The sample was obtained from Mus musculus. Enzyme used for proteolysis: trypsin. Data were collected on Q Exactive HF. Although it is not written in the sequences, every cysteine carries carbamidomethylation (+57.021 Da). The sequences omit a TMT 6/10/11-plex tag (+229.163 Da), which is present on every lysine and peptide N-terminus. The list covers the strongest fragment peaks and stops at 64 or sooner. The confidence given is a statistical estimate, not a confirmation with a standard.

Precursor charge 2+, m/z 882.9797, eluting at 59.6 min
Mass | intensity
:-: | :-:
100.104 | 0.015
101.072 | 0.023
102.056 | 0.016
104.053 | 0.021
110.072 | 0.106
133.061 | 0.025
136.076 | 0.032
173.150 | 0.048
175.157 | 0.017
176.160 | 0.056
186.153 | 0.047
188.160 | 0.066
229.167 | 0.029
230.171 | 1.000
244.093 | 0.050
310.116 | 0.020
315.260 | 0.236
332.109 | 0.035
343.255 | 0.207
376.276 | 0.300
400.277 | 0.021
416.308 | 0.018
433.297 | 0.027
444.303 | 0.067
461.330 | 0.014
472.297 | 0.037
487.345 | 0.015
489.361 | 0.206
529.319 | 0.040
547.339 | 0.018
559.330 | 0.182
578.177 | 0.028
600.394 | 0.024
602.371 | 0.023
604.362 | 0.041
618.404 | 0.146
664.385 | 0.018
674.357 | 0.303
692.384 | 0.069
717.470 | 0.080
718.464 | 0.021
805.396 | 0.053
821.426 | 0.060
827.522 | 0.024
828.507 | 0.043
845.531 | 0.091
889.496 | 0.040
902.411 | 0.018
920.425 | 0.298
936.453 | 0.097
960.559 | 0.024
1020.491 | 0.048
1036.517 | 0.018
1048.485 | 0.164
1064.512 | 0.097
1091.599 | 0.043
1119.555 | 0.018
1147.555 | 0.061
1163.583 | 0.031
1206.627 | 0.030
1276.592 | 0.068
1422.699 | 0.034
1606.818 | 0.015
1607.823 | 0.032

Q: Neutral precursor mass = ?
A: Evaluating 2 × (m/z − 1.00728) gives 1763.945 Da.

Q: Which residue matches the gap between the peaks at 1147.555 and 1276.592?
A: Delta = 129.037; match: glutamate (E) (residue mass 129.043).

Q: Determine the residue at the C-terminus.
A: K = lysine.

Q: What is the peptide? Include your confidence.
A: ITDDMDQVELK
Est. probability: 0.99

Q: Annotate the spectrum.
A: whole tag = 230.171; b4+ = 674.357; y1+ = 376.276; b6+ = 920.425; a1+ = 315.260; b1+ = 343.255; y2+ = 489.361; b3+ = 559.330; b7+ = 1048.485; y3+ = 618.404; y5+ = 845.531; y4+ = 717.470; b9+ = 1276.592; b2+ = 444.303; b8+ = 1147.555; b5+ = 805.396; int(DQ) = 244.093; a7+ = 1020.491; y7+ = 1091.599; y5-NH3+ = 828.507; int(TDD) = 332.109; y10+ = 1422.699; y8+ = 1206.627; y5-H2O+ = 827.522; y3-H2O+ = 600.394; y6+ = 960.559; immonium Q = 101.072; immonium M = 104.053; a2+ = 416.308; a8+ = 1119.555; b6-H2O+ = 902.411; immonium E = 102.056